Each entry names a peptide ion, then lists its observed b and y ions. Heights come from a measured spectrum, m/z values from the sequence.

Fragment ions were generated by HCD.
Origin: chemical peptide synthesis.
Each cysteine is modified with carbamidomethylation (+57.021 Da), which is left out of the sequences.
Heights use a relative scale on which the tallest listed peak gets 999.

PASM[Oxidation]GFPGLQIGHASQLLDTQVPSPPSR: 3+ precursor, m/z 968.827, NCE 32
169.097: 220 <b2>, 175.119: 50 <y1>, 256.129: 130 <b3>, 359.204: 40 <y3>, 403.165: 110 <b4>
456.257: 250 <y4>, 460.186: 60 <b5>, 607.254: 180 <b6>, 640.341: 999 <y6>, 655.322: 70 <b13^2+>
690.840: 80 <b14^2+>, 734.356: 60 <b15^2+>, 739.410: 180 <y7>, 761.329: 50 <b8>, 798.385: 50 <b16^2+>
854.927: 30 <b17^2+>, 866.952: 30 <y16^2+>, 867.468: 120 <y8>, 874.413: 30 <b9>, 895.463: 40 <y17^2+>
952.005: 40 <y18^2+>, 968.516: 370 <y9>, 1002.471: 60 <b10>, 1019.507: 40 <b20^2+>, 1083.543: 310 <y10>
1115.555: 50 <b11>, 1133.070: 30 <b22^2+>, 1149.614: 420 <y22^2+>, 1172.577: 40 <b12>, 1196.627: 260 <y11>
1223.148: 30 <y23^2+>, 1251.659: 50 <y24^2+>, 1309.711: 150 <y12>, 1437.770: 70 <y13>, 1524.802: 230 <y14>
1595.839: 190 <y15>, 1789.919: 110 <y17>

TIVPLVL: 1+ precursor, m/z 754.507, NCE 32
215.139: 500 <b2>, 231.170: 340 <y2>, 314.207: 140 <b3>, 344.254: 40 <y3>, 411.260: 150 <b4>
441.307: 999 <y4>, 524.344: 90 <b5>, 540.376: 110 <y5>, 623.413: 50 <b6>

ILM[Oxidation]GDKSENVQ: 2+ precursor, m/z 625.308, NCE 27
147.076: 999 <y1>, 227.175: 300 <b2>, 246.145: 220 <y2>, 360.188: 20 <y3>, 374.211: 110 <b3>
445.718: 10 <b8^2+>, 502.740: 220 <b9^2+>, 512.224: 100 <y9^2+>, 546.259: 40 <b5>, 552.274: 110 <b10^2+>
568.766: 170 <y10^2+>, 674.354: 20 <b6>, 704.357: 30 <y6>, 819.384: 30 <y7>, 876.406: 260 <y8>
890.429: 60 <b8>, 1004.472: 290 <b9>, 1023.441: 360 <y9>, 1103.540: 310 <b10>, 1136.525: 30 <y10>

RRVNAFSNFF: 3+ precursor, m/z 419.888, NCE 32
166.086: 420 <y1>, 263.664: 10 <b4^2+>, 299.183: 100 <b5^2+>, 313.155: 30 <y2>, 372.717: 200 <b6^2+>
416.233: 280 <b7^2+>, 473.254: 999 <b8^2+>, 546.789: 40 <b9^2+>, 744.426: 20 <b6>, 831.458: 10 <b7>
945.501: 90 <b8>

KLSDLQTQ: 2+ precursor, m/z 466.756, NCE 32
147.076: 999 <y1>, 242.186: 80 <b2>, 248.124: 819 <y2>, 329.218: 70 <b3>, 343.198: 30 <b6^2+>
393.721: 10 <b7^2+>, 444.245: 260 <b4>, 557.329: 330 <b5>, 685.388: 260 <b6>, 786.436: 110 <b7>

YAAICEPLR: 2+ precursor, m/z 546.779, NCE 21
175.119: 40 <y1>, 235.108: 909 <b2>, 306.145: 699 <b3>, 337.668: 80 <y5^2+>, 385.256: 160 <y3>
394.210: 80 <y6^2+>, 419.229: 270 <b4>, 429.729: 450 <y7^2+>, 465.247: 90 <y8^2+>, 514.298: 200 <y4>
579.260: 50 <b5>, 674.329: 999 <y5>, 708.302: 40 <b6>, 787.413: 370 <y6>, 858.450: 769 <y7>
918.439: 10 <b8>, 929.487: 110 <y8>

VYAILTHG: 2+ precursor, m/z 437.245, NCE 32
213.098: 999 <y2>, 263.139: 360 <b2>, 314.146: 609 <y3>, 334.176: 110 <b3>, 427.230: 350 <y4>
447.260: 10 <b4>, 540.314: 210 <y5>, 611.351: 559 <y6>, 774.414: 180 <y7>

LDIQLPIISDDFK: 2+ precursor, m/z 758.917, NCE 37
147.113: 90 <y1>, 229.118: 500 <b2>, 294.181: 320 <y2>, 342.202: 290 <b3>, 409.208: 160 <y3>
467.748: 30 <y8^2+>, 470.261: 250 <b4>, 524.235: 130 <y4>, 583.345: 60 <b5>, 611.267: 509 <y5>
724.351: 380 <y6>, 837.435: 90 <y7>, 934.488: 999 <y8>, 1047.572: 180 <y9>, 1175.631: 20 <y10>

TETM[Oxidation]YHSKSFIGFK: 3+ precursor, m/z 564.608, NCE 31
147.113: 260 <y1>, 231.098: 280 <b2>, 294.181: 30 <y2>, 351.203: 140 <y3>, 457.261: 50 <y8^2+>
525.790: 100 <y9^2+>, 607.322: 150 <y10^2+>, 680.840: 50 <y11^2+>, 698.387: 110 <y6>, 731.363: 999 <y12^2+>
795.885: 200 <y13^2+>, 913.514: 120 <y8>, 1050.573: 40 <y9>